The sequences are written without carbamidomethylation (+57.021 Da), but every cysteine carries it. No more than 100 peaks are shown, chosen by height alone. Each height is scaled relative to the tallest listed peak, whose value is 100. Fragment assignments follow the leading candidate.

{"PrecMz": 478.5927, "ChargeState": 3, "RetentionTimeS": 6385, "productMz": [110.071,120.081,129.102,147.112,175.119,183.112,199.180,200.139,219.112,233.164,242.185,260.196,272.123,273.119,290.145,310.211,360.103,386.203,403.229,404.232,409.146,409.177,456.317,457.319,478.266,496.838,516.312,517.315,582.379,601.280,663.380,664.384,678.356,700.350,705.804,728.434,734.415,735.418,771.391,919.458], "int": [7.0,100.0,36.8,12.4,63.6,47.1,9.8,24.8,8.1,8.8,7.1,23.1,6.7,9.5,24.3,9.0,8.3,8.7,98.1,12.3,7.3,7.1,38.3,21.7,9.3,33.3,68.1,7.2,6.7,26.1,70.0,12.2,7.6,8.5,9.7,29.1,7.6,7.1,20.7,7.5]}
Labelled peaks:
175.119	y1 +R
290.145	y2 +D
403.229	y3 +I
516.312	y4 +I
663.380	y5 +F
734.415	y6 +A
242.185	b2 +IK
601.280	b5 +N(+0.98)ED
700.350	b6 +V
771.391	b7 +A
273.119	y2-NH3
219.112	int(AF)
360.103	int(N(+0.98)ED)
120.081	immonium F
404.232	y3 isotope
517.315	y4 isotope
664.384	y5 isotope
735.418	y6 isotope
Top hit: IKN(+0.98)EDVAFIIDR
Match probability: 0.95
Modified residues: deamidation on N3
Molecular formula: C64H104N16O21
Calculated monoisotopic mass: 1432.7562 Da
Error: +0.1 ppm
Matched intensity: 60%
Source protein: Purine-binding chemotaxis protein chew (NAMH_0364, B9L828)
Precursor neutral mass: 1432.756 Da
Residues the ladder does not order: I1-K2, N3-D5

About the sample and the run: Sampled organism(s): Nautilia sp. PV-1. Recorded for this sample: strain: PV-1; material: cells; genome: NZ_CP026530. Proteolytic enzyme: trypsin. Spectrometer: Q Exactive HF.